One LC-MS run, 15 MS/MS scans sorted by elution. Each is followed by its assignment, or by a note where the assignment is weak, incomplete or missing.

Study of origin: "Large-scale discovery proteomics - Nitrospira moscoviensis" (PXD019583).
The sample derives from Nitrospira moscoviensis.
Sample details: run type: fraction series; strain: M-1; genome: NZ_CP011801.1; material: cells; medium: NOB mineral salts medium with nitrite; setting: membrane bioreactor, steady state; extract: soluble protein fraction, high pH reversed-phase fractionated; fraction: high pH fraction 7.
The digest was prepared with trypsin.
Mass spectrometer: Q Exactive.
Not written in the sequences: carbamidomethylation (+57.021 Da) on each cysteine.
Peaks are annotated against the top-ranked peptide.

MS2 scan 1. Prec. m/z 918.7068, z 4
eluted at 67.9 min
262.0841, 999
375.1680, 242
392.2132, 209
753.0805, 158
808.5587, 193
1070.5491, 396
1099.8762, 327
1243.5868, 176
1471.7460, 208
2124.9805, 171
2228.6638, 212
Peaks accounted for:
ion	m/z
y4	392.21
b2	262.08
b3	375.17
Peptide matches: {"NM[Oxidation]LSPAANFQARPTKNDHIEVWYTHLNLASSK selected as M+2": "40%", "NM[Oxidation]LSPAANFQARPTKN[Deamidated]DHIEVWYTHLNLASSK selected as M+1": "5%", "NM[Oxidation]LSPAAN[Deamidated]FQARPTKNDHIEVWYTHLNLASSK selected as M+1": "5%", "NM[Oxidation]LSPAANFQARPTKNDHIEVWYTHLN[Deamidated]LASSK selected as M+1": "5%"}
The extra dalton could be deamidation or an isotope peak.

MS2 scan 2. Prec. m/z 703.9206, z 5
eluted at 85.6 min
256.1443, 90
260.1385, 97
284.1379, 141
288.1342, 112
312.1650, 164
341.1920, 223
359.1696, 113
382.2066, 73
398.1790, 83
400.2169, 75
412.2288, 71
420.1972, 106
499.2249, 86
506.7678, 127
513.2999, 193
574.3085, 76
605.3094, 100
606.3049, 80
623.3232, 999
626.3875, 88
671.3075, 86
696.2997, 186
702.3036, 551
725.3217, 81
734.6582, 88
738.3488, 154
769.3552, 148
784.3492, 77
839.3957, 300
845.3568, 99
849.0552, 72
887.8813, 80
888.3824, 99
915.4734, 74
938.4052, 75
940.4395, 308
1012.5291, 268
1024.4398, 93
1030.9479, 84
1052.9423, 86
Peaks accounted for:
ion	m/z
y3	341.19
y4	412.23
y6	623.32
y6++	312.17
y7	738.35
y8	839.40
y8++	420.20
y9	940.44
b21++	1052.94
b4-H2O	398.18
b5-H2O	499.22
b7-H2O	671.31
int(PW-CO)	256.14
int(TW-CO)	260.14
int(PW)	284.14
int(TW)	288.13
int(WTA)	359.17
Peptide matches: {"AGTWTATPWSGAGLAVHTGEDPFNITTDPNAHGK plus a calcium ion in place of two protons (+37.947 Da), site not determined": "20%", "AGTWTATPWSGAGIAVHTGEDPFNITTDPNAHGK and a calcium ion in place of two protons (+37.947 Da), position not fixed by the fragments": "20%"}
I/L variants: identical fragment masses.

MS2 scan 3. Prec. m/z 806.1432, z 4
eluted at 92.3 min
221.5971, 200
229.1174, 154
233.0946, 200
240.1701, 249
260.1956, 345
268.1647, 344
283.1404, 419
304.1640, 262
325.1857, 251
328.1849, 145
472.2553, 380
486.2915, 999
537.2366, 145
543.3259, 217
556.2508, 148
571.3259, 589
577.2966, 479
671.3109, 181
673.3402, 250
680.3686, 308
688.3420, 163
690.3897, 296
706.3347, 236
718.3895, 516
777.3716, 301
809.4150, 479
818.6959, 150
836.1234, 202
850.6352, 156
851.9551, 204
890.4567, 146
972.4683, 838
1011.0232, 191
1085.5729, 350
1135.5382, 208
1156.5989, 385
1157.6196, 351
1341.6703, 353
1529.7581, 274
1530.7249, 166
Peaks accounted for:
ion	m/z
y2	260.20
y4	486.29
y6	680.37
y7	809.42
y8	972.47
y9	1085.57
y10	1156.60
y12	1341.67
y14	1529.76
y22++	1135.54
b2	233.09
int(PGI)	268.16
int(PGQ)	283.14
int(GFV)	304.16
int(PGIG)	325.19
int(PGIGF)	472.26
int(PGIGFV)	571.33
Peptide matches: {"MTPGIGFVFPGQGSQSVGMGQALYEGHPELK selected as M+2": "90%"}

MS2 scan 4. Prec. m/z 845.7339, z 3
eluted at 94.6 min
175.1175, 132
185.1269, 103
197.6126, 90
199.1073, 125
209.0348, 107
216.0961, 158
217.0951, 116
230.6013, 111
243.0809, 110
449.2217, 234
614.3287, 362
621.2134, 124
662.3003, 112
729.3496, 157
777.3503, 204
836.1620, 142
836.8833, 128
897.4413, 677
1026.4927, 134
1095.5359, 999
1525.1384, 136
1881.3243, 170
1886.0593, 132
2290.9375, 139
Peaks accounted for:
ion	m/z
y1	175.12
y4	614.33
y5	729.35
y7	897.44
y7++	449.22
y9	1095.54
b2	185.13
int(PT)	199.11
int(SQ)	216.10
Peptide matches: {"LALSNGM[Oxidation]EMGGFSQPTPADYLYR selected as M+1": "40%", "LALSNGMEM[Oxidation]GGFSQPTPADYLYR selected as M+1": "40%", "LALSN[Deamidated]GM[Oxidation]EMGGFSQPTPADYLYR": "10%"}

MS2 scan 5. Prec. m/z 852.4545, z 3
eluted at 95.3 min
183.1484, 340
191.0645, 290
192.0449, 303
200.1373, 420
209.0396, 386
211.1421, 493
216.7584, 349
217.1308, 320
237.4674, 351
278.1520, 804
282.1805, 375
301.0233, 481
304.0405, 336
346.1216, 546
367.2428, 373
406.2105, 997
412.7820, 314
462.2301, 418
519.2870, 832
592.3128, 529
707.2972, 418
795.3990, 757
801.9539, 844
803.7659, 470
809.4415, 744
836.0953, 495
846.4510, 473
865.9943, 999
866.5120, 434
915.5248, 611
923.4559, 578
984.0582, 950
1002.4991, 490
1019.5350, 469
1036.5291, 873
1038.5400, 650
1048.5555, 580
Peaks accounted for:
ion	m/z
y14++	809.44
y15++	865.99
y16++	915.52
y17++	984.06
b3	346.12
y2-H2O	200.14
y4-H2O	462.23
b6-H2O	707.30
parent-NH3+++	846.45
Peptide matches: {"ETDLEHVILVLNTIRGDRDFAK selected as M+1": "60%"}

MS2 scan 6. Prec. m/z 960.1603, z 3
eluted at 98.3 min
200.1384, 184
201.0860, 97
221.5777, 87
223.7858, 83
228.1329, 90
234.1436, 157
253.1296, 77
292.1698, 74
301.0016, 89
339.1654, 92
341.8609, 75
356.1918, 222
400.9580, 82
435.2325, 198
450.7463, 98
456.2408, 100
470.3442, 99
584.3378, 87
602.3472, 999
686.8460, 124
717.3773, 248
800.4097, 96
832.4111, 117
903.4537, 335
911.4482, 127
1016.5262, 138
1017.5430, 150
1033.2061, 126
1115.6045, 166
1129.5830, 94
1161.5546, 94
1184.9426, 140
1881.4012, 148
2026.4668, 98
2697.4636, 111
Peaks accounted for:
ion	m/z
y2	234.14
y6	602.35
y7	717.38
y8	903.45
y9	1016.53
y10	1115.60
b2	228.13
b3	356.19
b12++	686.85
y6-H2O	584.34
b3-NH3	339.17
a2	200.14
int(PTGLS)	456.24
Peptide matches: {"NLQFSPIKEGEEQYVVLWDPTGLSK selected as M+1": "90%"}

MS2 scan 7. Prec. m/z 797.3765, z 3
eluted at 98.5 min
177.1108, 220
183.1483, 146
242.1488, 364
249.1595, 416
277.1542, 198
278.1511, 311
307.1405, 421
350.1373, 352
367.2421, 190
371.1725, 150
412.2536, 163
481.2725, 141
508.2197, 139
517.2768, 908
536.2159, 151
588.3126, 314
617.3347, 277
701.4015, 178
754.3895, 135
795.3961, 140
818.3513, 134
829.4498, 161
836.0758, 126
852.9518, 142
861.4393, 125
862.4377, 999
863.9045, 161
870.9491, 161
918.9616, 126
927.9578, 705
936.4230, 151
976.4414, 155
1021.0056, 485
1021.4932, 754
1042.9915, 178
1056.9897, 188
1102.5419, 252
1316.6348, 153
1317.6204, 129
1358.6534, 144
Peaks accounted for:
ion	m/z
y2	278.15
y16++	862.44
y17++	927.96
y18++	1021.01
y19++	1102.54
b3	350.14
b4	536.22
b16++	936.42
b18++	1021.49
b19++	1056.99
y17-H2O++	918.96
a4	508.22
int(GAL)	242.15
Peptide matches: {"ADYWMPLRPESDGALFLGAMK + a sodium ion in place of a proton (+21.982 Da) (site open)": "40%"}

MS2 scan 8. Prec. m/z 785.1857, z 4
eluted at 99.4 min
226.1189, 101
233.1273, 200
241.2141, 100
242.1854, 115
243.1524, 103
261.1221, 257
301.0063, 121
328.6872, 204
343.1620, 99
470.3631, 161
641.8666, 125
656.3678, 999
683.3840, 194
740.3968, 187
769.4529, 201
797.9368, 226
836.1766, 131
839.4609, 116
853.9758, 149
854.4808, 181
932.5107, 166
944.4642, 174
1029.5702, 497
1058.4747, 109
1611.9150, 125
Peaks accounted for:
ion	m/z
y6	656.37
y6++	328.69
y7	769.45
y8	932.51
y9	1029.57
b2	242.19
b12++	641.87
b16++	853.98
int(PY-CO)	233.13
int(PY)	261.12
int(AEAA)	343.16
b16++ iso1	854.48
Peptide matches: {"IKAEAAVMQAIRPDVILADTPYLPLEAAR selected as M+2": "90%"}

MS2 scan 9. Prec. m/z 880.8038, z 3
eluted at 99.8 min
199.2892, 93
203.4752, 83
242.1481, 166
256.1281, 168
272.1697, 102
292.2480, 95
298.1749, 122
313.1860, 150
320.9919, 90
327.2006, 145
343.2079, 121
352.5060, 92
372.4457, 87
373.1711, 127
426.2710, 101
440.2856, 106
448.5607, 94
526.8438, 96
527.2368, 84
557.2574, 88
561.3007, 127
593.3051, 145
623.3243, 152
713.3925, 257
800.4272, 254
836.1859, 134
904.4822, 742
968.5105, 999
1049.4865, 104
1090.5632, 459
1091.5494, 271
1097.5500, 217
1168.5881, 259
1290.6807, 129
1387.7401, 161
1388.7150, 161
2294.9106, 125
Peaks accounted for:
ion	m/z
y7	713.39
y8	800.43
y10	968.51
y11	1097.55
y12	1168.59
b3	242.15
b4	313.19
b5	426.27
int(PAS)	256.13
int(AAAI)	327.20
Peptide matches: {"VAAAILLQSYLEAQAEPASPAAAEVR selected as M+1": "90%"}

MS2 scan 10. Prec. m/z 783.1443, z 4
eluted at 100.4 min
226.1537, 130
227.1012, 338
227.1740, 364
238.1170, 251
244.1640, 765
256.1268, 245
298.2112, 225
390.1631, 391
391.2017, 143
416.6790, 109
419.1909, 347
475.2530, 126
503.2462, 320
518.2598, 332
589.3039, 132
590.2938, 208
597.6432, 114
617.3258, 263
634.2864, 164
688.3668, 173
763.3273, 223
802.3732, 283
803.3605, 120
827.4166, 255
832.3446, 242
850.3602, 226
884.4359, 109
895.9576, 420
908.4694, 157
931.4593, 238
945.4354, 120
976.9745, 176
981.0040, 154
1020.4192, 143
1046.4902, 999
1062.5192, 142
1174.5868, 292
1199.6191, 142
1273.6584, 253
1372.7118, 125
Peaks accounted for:
ion	m/z
y2	244.16
y5	590.29
y7	802.37
y9	1046.49
y10	1174.59
y11	1273.66
y12	1372.71
y16++	895.96
y16+++	597.64
y18++	981.00
y2-H2O	226.15
int(APS-H2O)	238.12
int(APS)	256.13
int(PEY)	390.16
int(PSAY)	419.19
int(PEYI)	503.25
int(PSAYV)	518.26
int(PSAYVV)	617.33
Peptide matches: {"STPEYIM[Oxidation]ESIVAPSAYVVKPFPDNTMPK selected as M+2": "90%"}

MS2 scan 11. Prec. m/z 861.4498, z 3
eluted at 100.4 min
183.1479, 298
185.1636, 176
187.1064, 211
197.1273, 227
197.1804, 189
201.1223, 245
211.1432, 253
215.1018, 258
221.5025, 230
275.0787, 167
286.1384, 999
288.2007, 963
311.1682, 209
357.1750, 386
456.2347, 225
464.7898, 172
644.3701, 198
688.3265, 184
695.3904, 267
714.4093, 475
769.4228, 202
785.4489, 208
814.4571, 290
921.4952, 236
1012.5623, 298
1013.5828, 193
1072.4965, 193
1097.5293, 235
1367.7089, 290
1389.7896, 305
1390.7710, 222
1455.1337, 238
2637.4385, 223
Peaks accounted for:
ion	m/z
y2	288.20
y6	714.41
y7	785.45
y9	1012.56
y12	1367.71
b3	286.14
int(ADVA)	357.18
Peptide matches: {"VADVAVADGGFVLSHMNLAPTLDLR selected as M+1": "90%"}

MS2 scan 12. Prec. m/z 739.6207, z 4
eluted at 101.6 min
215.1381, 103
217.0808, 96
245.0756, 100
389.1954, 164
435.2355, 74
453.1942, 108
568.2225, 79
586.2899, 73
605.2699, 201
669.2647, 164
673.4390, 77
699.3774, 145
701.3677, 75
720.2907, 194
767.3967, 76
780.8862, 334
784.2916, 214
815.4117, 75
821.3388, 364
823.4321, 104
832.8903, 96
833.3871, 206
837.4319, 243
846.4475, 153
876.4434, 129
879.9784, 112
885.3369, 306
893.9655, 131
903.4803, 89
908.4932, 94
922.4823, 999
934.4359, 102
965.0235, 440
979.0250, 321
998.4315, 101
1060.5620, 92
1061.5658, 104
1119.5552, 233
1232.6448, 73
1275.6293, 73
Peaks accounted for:
ion	m/z
y3	453.19
y4	568.22
y5	669.26
y6	784.29
y7	885.34
y8	998.43
b6	586.29
b7	699.38
b8	846.45
b12	1275.63
b14++	780.89
b15++	837.43
b16++	893.97
b17++	922.48
b18++	979.03
y3-CH4SO	389.20
y5-CH4SO	605.27
y6-CH4SO	720.29
y7-CH4SO	821.34
y19-H2O++	1119.56
int(LT)	215.14
int(TD)	217.08
Peptide matches: {"DRGIGSLFVTNDREIIGILTDTDMM[Oxidation]R selected as M+1": "50%", "DRGIGSLFVTNDREIIGILTDTDM[Oxidation]MR selected as M+1": "45%"}
Positional isomers that this scan does not fully resolve.

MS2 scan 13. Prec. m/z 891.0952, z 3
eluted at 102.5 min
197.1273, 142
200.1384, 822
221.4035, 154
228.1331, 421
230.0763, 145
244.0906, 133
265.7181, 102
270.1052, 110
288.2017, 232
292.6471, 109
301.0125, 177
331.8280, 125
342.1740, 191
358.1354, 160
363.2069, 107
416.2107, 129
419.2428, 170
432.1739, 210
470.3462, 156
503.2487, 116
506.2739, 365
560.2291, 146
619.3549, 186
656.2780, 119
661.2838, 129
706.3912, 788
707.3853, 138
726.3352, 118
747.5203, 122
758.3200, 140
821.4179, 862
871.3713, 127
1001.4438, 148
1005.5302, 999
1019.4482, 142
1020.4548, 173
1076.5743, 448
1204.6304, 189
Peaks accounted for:
ion	m/z
y2	288.20
y3	419.24
y4	506.27
y5	619.35
y6	706.39
y7	821.42
y9	1005.53
y10	1076.57
y11	1204.63
b2	228.13
b4	342.17
b7	661.28
b9-NH3	758.32
a2	200.14
int(ND)	230.08
int(DQ)	244.09
int(NDQ)	358.14
int(TTND)	432.17
Peptide matches: {"NLGGFGDGGM[Oxidation]ITTNDQALADSLSMLR selected as M+1": "85%"}

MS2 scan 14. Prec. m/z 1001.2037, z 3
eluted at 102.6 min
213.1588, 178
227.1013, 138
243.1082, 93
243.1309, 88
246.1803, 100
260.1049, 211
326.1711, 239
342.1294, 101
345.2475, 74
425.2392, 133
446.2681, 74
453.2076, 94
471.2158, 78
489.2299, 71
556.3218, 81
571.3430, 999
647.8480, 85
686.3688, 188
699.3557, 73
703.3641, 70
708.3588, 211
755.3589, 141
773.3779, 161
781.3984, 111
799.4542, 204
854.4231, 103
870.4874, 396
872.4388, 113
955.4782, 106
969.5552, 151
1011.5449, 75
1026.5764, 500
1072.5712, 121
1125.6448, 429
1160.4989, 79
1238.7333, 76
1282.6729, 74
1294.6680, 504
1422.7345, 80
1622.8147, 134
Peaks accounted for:
ion	m/z
y2	246.18
y3	345.25
y5	571.34
y6	686.37
y7	799.45
y8	870.49
y9	969.56
y10	1026.58
y11	1125.64
y12	1238.73
b6	489.23
b10	773.38
b11	872.44
b13	1072.57
y27-H2O++	1282.67
b6-H2O	471.22
b10-H2O	755.36
b11-H2O	854.42
b12-H2O	955.48
int(IV)	213.16
int(PE)	227.10
int(ANG)	243.11
int(IDP)	326.17
int(DPE)	342.13
int(PEVV)	425.24
Peptide matches: {"TASGTAGGGIVTVTANGAM[Oxidation]QIVGVAIDPEVVK selected as M+2": "85%", "TASGTAGGGIVTVTAN[Deamidated]GAM[Oxidation]QIVGVAIDPEVVK selected as M+1": "5%"}
The extra dalton could be deamidation or an isotope peak.

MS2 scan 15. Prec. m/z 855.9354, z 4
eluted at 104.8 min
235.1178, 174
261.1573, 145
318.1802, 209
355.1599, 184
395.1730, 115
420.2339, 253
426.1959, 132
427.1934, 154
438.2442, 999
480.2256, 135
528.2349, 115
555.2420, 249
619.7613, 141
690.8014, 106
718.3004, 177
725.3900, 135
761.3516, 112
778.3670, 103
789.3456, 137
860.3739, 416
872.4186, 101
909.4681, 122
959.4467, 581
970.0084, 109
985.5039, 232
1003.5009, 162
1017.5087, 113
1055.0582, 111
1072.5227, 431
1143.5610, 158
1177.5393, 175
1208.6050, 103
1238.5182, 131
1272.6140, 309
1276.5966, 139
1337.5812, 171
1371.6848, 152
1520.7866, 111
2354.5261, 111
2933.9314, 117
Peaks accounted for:
ion	m/z
y4	438.24
y7	725.39
y9	985.50
y11	1143.56
y12	1272.61
y13	1371.68
b3	318.18
b9	872.42
b12	1177.54
b13	1276.60
y4-H2O	420.23
int(PGAE)	355.16
int(PGAEA)	426.20
Peptide matches: {"AFVPGAEAEYAAVLITGSGTAAVESALM[Oxidation]SSIPHGK selected as M+2": "90%"}